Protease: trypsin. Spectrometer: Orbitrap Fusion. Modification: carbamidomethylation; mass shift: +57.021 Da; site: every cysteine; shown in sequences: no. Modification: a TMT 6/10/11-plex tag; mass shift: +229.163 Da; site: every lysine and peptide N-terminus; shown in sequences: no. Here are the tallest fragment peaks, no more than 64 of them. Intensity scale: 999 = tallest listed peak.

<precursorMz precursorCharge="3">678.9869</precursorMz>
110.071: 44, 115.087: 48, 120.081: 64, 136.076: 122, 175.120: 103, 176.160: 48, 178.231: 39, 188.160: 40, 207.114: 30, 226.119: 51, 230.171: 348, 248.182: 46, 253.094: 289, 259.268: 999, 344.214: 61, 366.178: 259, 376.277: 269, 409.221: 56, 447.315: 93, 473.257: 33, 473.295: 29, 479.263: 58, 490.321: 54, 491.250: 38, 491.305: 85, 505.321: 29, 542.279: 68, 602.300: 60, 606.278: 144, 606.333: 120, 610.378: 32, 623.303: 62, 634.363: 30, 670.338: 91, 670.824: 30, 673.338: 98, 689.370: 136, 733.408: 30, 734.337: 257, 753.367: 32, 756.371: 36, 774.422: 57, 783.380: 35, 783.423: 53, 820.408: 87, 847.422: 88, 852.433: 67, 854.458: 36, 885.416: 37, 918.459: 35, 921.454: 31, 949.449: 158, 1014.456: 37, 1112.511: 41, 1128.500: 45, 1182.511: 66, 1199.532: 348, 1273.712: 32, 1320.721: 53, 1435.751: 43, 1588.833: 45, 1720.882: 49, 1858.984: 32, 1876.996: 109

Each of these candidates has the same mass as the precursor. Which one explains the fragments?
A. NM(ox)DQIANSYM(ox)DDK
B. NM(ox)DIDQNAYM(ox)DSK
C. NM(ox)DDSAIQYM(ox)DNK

A - NM(ox)DQIANSYM(ox)DDK. Matching b and y ions: 10 for A, 4 for B and 5 for C.

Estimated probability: 99%
Assignments:
mz,ion
136.076,immonium Y
230.171,whole tag
344.214,b1
376.277,y1
473.295,y2-18
491.250,b2
491.305,y2
542.279,b3-64
606.278,b3
606.333,y3
670.338,b4-64
689.370,y4-64
734.337,b4
753.367,y4
783.423,b5-64
847.422,b5
852.433,y5-64
854.458,b6-64
918.459,b6
Likely also present: NEEAFEYAR, charge 2, m/z 679.33; its peaks: y1 175.120, y3 409.221, b2 473.257, b3 602.300, b4 673.338, y6 756.371, b5 820.408, y7 885.416, b6 949.449, y8 1014.456, b7 1112.511